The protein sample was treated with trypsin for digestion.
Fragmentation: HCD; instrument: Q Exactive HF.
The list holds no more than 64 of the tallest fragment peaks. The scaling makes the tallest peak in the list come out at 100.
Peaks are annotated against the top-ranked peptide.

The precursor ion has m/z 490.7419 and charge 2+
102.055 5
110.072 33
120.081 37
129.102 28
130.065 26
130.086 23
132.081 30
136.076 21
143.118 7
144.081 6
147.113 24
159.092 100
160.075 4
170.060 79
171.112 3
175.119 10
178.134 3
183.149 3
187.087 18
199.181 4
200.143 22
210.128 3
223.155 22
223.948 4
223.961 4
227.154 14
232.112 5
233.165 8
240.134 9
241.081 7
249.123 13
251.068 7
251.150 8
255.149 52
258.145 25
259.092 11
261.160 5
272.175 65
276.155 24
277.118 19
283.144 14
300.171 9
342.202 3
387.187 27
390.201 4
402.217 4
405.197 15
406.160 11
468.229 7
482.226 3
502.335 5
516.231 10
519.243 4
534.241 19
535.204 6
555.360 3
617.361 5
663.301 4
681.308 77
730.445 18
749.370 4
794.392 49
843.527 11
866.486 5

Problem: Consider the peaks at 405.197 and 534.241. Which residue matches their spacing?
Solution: Gap 129.044: glutamate (E), residue mass 129.043.

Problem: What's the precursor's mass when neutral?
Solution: 979.469 Da, found by subtracting 1.00728 from the m/z and multiplying the difference by 2.

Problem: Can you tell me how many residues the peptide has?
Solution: Peptide length = 7 residues.

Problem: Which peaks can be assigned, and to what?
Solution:
- y1 +K, 147.113
- y2 +E, 276.155
- y3 +E, 405.197
- y4 +E, 534.241
- y5 +F, 681.308
- y6 +L, 794.392
- b2 +WL, 300.171
- y1-H2O, 129.102
- y1-NH3, 130.086
- y2-H2O, 258.145
- y3-H2O, 387.187
- y4-H2O, 516.231
- y5-H2O, 663.301
- a2, 272.175
- prec-NH3(2+), 482.226
- int(LF-CO), 233.165
- int(EE-H2O), 241.081
- int(FE-CO), 249.123
- int(EE), 259.092
- int(LF), 261.160
- int(FE), 277.118
- int(LFE), 390.201
- int(FEE), 406.160
- int(LFEE), 519.243
- int(FEEE), 535.204
- imm E, 102.055
- imm F, 120.081
- imm W, 159.092

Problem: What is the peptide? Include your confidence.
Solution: WLFEEEK - 0.99
Apparently also in the isolation window: HILDLITR [z=2] - y1 175.119, b2 251.150, y4 502.335, y5 617.361, y6 730.445, y7 843.527